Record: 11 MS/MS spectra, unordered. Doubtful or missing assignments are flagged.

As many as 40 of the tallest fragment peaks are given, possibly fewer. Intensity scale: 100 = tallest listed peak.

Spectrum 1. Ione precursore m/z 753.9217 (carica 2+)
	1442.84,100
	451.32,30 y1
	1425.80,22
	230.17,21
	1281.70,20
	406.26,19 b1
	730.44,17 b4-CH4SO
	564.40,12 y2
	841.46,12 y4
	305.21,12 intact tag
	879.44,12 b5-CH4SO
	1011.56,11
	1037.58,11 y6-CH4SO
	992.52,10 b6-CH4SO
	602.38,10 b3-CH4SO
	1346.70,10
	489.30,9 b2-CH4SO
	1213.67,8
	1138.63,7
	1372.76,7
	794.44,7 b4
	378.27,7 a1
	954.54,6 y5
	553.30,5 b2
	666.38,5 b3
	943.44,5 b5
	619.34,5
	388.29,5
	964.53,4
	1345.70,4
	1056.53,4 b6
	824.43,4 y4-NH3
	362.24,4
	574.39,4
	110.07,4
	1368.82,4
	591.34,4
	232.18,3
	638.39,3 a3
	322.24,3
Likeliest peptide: [+304.2071]-TM[+15.9949]LQC[+45.9877]LK[+304.2071], probable
Organism: Mus musculus

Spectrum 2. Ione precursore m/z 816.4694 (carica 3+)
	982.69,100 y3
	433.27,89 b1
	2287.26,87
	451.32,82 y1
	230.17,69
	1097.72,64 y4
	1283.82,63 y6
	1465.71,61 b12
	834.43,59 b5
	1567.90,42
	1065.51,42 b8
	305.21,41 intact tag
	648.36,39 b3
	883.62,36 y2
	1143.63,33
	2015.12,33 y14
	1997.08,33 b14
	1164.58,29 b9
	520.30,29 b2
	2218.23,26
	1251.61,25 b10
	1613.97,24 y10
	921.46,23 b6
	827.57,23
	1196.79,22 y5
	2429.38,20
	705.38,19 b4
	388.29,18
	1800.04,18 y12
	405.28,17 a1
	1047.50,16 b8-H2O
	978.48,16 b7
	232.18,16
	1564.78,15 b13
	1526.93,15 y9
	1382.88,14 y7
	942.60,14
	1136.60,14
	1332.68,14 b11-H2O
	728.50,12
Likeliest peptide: [TMTpro]-QSQGESGSVSVDVK[TMTpro]K[TMTpro], confident
Molecular formula: C86[13C]21H182N22[15N]6O35
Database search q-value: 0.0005
Organism: Mus musculus

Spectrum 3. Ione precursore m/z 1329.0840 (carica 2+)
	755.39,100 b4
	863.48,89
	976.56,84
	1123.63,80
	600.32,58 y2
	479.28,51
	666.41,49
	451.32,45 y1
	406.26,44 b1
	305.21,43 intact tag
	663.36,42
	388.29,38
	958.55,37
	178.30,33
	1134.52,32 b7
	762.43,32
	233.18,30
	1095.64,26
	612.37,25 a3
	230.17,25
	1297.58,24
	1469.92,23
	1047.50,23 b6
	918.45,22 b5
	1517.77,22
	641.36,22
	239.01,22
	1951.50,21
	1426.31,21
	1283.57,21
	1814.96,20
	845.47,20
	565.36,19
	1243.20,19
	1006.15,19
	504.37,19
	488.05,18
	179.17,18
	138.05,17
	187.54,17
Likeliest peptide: [+304.2071]-TYADYESVNEC[+45.9877]M[+15.9949]EGVC[+45.9877]K[+304.2071], probable
Organism: Mus musculus

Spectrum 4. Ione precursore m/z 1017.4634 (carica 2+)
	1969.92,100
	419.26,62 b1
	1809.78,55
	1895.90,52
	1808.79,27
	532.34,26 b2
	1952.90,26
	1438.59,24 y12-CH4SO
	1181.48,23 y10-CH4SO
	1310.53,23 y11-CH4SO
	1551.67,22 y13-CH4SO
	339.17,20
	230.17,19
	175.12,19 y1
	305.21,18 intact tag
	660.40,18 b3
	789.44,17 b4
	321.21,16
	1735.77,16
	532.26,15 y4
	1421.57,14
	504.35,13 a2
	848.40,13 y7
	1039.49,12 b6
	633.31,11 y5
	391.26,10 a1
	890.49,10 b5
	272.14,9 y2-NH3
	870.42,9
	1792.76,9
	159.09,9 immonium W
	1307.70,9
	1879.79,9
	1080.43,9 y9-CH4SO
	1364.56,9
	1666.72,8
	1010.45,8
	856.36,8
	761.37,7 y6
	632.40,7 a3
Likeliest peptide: [+304.2071]-NIQETC[+45.9877]M[+15.9949]SQTGWNR, probable
Organism: Mus musculus

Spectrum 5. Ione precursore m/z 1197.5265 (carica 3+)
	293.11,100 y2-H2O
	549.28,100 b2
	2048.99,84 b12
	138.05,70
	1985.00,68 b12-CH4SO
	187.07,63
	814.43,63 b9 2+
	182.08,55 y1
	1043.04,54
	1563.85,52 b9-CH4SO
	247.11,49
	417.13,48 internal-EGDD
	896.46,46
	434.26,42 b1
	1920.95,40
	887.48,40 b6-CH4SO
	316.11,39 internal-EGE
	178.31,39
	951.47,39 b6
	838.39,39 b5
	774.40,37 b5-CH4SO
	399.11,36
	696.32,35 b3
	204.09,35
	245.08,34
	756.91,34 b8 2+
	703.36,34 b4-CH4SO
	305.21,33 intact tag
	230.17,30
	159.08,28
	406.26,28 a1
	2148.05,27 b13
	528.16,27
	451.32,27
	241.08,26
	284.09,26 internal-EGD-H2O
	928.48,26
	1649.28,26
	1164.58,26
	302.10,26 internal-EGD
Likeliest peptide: [TMTpro]-EDM[Oxidation]AALEK[TMTpro]DYEEVGADSAEGDDEGEEY, probable
Molecular formula: C137[13C]14H226N30[15N]4O64S
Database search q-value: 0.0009
Organism: Mus musculus

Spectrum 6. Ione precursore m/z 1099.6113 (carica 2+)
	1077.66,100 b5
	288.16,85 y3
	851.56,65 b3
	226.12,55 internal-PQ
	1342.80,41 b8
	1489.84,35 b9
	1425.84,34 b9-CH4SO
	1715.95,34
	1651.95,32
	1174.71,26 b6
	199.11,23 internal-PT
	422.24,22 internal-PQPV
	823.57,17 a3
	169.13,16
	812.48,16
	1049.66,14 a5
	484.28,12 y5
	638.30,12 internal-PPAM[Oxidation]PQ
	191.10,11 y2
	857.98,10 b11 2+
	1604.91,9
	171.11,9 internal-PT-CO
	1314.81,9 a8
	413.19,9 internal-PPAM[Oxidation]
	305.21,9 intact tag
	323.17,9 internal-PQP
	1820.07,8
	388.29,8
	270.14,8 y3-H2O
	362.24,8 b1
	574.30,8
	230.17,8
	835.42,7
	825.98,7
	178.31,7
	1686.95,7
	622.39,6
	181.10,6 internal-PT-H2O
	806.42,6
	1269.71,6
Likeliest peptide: [TMTpro]-GGK[TMTpro]PEPPAM[Oxidation]PQPVPTA, confident
Molecular formula: C86[13C]14H162N20[15N]4O28S
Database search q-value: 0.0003
Organism: Mus musculus

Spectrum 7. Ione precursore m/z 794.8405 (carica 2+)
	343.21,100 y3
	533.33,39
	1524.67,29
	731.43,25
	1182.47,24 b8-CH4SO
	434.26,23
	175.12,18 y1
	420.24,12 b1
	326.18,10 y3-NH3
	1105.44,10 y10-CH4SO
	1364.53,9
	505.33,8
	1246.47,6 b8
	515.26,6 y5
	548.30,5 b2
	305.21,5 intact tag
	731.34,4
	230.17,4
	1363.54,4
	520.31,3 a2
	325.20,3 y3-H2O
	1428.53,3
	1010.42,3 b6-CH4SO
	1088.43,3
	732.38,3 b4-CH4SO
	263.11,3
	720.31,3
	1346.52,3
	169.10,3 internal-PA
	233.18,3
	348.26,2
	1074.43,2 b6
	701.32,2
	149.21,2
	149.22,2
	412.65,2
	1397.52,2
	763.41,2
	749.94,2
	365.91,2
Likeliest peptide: [+304.2071]-DQM[+15.9949]TC[+45.9877]EGDPAR, probable
Organism: Mus musculus

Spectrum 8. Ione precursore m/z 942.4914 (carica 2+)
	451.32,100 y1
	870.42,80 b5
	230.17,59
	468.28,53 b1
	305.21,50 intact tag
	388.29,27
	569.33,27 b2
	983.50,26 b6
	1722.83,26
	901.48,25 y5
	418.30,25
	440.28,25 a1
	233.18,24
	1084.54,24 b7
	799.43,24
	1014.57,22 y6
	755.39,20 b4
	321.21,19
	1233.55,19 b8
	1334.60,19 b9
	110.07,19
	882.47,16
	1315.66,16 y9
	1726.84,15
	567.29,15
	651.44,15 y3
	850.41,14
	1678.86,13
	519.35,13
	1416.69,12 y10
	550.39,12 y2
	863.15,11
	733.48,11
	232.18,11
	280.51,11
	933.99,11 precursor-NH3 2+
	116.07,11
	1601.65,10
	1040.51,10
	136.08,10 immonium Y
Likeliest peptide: [+304.2071]-YTGEDLTC[+45.9877]TVK[+304.2071], probable
Organism: Mus musculus

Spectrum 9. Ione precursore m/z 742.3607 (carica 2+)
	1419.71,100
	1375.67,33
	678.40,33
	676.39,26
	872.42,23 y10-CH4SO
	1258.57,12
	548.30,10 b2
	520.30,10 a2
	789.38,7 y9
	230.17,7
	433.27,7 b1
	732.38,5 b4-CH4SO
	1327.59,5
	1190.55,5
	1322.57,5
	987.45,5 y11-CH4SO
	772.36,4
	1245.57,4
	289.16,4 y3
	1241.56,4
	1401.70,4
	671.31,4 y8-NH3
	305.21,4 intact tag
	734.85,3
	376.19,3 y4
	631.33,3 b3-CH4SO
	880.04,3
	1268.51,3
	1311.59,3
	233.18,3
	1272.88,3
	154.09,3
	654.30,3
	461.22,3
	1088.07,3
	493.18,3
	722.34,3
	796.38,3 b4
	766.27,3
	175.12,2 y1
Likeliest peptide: [TMTpro]-QDM[Oxidation]TPGGTSGGR, probable
Molecular formula: C52[13C]7H99N17[15N]2O23S
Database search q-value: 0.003

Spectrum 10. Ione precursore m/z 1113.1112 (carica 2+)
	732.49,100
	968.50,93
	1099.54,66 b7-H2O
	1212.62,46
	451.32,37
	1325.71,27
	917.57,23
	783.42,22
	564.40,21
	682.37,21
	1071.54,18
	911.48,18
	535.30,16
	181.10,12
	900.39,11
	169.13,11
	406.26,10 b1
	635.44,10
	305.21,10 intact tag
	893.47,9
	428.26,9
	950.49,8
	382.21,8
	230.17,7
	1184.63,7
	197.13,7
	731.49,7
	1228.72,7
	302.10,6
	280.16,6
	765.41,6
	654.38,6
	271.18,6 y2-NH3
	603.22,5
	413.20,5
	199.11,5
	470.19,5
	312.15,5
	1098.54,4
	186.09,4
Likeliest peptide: [TMTpro]-TYAFSENPLPTVEIAIR, possible

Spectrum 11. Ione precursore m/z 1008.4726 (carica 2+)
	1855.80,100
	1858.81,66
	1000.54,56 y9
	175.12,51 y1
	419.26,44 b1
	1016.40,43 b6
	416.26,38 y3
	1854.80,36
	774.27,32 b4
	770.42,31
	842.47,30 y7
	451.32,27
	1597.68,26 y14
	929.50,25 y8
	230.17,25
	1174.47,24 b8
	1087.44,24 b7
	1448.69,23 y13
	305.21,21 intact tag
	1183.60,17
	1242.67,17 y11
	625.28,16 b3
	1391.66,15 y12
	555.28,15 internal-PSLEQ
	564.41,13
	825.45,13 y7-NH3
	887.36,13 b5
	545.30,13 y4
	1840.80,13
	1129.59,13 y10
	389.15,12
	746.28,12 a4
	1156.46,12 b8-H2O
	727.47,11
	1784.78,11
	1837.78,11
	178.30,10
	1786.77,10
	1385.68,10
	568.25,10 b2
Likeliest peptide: [+304.2071]-NC[+45.9877]GC[+45.9877]LEASPSLEQLR, probable
Organism: Mus musculus

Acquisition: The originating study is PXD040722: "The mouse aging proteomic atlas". Taxonomy: Mus musculus. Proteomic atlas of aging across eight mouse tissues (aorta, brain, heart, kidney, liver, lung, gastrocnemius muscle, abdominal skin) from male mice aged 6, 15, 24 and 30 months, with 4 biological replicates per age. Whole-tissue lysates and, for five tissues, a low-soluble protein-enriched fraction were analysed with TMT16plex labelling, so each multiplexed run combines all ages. Peptides were produced with trypsin as the protease. Acquired on Orbitrap Fusion Lumos.